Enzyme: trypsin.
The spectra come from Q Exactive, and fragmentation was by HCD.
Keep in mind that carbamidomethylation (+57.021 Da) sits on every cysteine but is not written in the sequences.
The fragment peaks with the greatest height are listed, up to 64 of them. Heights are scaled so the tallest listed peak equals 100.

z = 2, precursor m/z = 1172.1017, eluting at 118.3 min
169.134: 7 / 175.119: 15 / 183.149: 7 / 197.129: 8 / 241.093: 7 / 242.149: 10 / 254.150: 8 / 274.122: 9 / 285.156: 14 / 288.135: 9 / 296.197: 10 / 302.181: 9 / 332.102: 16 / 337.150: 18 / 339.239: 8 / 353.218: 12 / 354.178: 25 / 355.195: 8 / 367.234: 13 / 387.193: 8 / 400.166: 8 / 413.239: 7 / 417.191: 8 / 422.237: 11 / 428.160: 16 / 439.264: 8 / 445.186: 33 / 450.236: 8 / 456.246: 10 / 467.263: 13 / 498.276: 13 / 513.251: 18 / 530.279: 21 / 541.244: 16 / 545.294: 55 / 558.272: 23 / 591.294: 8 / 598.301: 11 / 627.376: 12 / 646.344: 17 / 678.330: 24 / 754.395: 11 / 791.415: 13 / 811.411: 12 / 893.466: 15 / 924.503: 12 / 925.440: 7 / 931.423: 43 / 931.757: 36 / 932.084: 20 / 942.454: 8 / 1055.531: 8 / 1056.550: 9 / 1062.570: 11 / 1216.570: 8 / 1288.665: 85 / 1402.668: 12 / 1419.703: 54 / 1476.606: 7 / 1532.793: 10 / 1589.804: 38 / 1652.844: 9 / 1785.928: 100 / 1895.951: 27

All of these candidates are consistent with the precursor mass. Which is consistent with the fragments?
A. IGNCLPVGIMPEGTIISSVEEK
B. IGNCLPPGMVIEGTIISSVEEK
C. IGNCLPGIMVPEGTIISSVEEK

Choose A, IGNCLPVGIMPEGTIISSVEEK.

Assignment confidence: 99%
Identified fragments: y(5) at 591.294, y(6) at 678.330, y(7) at 791.415, y(10) at 1062.570, y(12) at 1288.665, y(13) at 1419.703, y(14) at 1532.793, y(15) at 1589.804, y(17) at 1785.928, y(17)++ at 893.466, b(3) at 285.156, b(4) at 445.186, b(5) at 558.272, b(7) at 754.395, b(8) at 811.411, b(9) at 924.503, b(10) at 1055.531, y(3)-H2O at 387.193, y(13)-NH3 at 1402.668, b(4)-NH3 at 428.160, b(5)-NH3 at 541.244, a(4) at 417.191, a(5) at 530.279, PV-CO internal at 169.134, PV internal at 197.129, PVG internal at 254.150, CL internal at 274.122, GNC internal at 332.102, LPVG internal at 367.234, PVGIM internal at 498.276